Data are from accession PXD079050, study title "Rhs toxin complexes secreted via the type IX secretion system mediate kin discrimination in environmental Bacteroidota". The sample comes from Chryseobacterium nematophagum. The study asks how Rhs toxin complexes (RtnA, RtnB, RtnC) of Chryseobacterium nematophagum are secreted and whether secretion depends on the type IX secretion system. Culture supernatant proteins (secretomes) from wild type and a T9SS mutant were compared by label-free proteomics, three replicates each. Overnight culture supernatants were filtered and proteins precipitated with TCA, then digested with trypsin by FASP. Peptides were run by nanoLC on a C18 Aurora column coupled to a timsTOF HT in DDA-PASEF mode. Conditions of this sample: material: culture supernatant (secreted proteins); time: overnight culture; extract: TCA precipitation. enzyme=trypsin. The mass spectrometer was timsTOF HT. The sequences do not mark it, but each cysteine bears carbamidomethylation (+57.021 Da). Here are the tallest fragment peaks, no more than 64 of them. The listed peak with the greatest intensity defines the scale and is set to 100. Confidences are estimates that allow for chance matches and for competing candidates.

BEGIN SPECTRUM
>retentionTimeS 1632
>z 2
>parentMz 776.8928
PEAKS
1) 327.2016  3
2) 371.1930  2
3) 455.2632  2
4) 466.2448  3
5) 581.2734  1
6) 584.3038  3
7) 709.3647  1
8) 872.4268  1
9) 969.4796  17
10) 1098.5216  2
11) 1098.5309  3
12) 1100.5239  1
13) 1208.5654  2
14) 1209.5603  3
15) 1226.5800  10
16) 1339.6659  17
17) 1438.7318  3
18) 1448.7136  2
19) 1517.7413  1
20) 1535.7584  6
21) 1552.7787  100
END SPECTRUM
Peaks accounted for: 466.2448: y3, 581.2734: y4, 709.3647: y5, 872.4268: y6, 969.4796: y7, 1098.5216: y8, 1226.5800: y9, 1339.6659: y10, 1438.7318: y11, 327.2016: b3, 455.2632: b4, 584.3038: b5, 1208.5654: y9-H2O, 1209.5603: y9-NH3, 1552.7787: prec, 371.1930: internal LQE
Match: NVLQEPYKDQYR, near certain
Modifications: none
Molecular formula: C69H105N19O22
Theoretical neutral mass: 1551.7682 Da
Precursor error: +1.9 ppm
Neutral mass: 1551.771 Da